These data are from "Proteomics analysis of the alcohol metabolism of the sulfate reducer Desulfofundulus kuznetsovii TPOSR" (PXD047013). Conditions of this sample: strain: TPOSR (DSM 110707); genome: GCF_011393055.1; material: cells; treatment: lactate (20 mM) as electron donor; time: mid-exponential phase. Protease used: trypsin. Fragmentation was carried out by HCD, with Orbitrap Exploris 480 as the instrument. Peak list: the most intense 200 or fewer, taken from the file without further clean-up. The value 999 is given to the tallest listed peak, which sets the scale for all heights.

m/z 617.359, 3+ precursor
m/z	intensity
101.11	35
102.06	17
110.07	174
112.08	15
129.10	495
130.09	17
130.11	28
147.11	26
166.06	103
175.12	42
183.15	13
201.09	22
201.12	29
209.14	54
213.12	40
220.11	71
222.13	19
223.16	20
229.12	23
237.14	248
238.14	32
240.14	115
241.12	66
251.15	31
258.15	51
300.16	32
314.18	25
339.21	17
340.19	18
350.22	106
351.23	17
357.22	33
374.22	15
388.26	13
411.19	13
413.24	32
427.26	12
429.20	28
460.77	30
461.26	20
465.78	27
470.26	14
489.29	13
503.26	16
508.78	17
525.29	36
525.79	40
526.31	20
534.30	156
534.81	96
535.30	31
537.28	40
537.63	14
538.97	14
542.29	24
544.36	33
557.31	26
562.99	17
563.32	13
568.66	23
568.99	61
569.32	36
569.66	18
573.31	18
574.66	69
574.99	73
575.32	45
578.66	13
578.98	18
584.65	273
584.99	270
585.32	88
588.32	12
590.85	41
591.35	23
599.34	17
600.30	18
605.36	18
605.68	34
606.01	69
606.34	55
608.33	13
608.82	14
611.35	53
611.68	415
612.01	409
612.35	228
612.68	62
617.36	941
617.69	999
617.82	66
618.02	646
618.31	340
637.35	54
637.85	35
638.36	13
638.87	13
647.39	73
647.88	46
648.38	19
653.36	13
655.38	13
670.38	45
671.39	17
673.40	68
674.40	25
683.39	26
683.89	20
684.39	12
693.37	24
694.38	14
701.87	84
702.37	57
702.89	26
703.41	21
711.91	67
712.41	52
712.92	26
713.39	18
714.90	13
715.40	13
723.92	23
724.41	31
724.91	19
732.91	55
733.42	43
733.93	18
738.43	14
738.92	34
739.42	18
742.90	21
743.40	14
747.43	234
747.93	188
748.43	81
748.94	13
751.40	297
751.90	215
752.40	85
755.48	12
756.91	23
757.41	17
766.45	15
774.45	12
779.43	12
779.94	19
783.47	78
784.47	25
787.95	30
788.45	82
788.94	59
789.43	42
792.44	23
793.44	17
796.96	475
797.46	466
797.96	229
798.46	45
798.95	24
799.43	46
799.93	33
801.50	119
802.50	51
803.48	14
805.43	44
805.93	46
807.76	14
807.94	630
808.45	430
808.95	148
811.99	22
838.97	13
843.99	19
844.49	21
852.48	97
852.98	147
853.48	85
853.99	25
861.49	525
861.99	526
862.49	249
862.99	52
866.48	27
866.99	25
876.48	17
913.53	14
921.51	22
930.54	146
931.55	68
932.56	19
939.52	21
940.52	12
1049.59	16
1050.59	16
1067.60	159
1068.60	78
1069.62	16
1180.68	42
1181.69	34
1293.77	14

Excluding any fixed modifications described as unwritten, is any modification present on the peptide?
Negative.

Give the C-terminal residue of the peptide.
K, that is, lysine.

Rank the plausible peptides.
KEVAELLHEKERLQK (99%)

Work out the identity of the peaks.
a1 (101.11), immonium E (102.06), immonium H (110.07), y1-H2O (129.10), y1-NH3 (130.09), y1-H2O M+1 (130.11), y1 (147.11), int. AE (201.09), int. EV-CO (201.12), int. LH-CO (223.16), int. EV (229.12), b2-H2O (240.14), b2-NH3 (241.12), int. LH (251.15), b2 (258.15), int. EVA (300.16), int. AEL (314.18), b3-H2O (339.21), b3 (357.22), y3 (388.26), int. VAEL (413.24), int. AELL (427.26), int. EVAE (429.20), b8^2 (460.77), b8^2 M+1 (461.26), y7^2 (465.78), b9^2 (525.29), y8-NH3^2 (525.79), y8^2 (534.30), y8^2 M+1 (534.81), y8^2 M+2 (535.30), y4 (544.36), y14^3 (574.66), y14^3 M+1 (574.99), y14^3 M+2 (575.32), y9^2 (590.85), y9^2 M+1 (591.35), p-H2O^3 (611.35), p-NH3^3 (611.68), p-NH3^3 M+1 (612.01), p-NH3^3 M+2 (612.35), p-NH3^3 M+3 (612.68), p^3 (617.36), p^3 M+1 (617.69), p^3 M+2 (618.02), y10-NH3^2 (638.87), y10^2 (647.39), b6 (670.38), b6 M+1 (671.39), y5 (673.40), y5 M+1 (674.40), y11^2 (711.91), y11^2 M+1 (712.41), y12-H2O^2 (738.43), y12-NH3^2 (738.92), y12-NH3^2 M+1 (739.42), y12^2 (747.43), y12^2 M+1 (747.93), y12^2 M+2 (748.43), b7-NH3 (766.45), b13-NH3^2 (779.94), b7 (783.47), b7 M+1 (784.47), y13-H2O^2 (787.95), b13^2 (788.45), b13^2 M+1 (788.94), y13^2 (796.96), y13^2 M+1 (797.46), y13^2 M+2 (797.96), y13^2 M+3 (798.46), y6 (801.50), y6 M+1 (802.50), b14^2 (852.48), y14-NH3^2 (852.98), y14-NH3^2 M+1 (853.48), y14^2 (861.49), y14^2 M+1 (861.99), y14^2 M+2 (862.49), y14^2 M+3 (862.99), y7 (930.54), y7 M+1 (931.55), y8-H2O (1049.59), y8-H2O M+1 (1050.59), y8 (1067.60), y8 M+1 (1068.60), y9 (1180.68), y9 M+1 (1181.69), y10 (1293.77)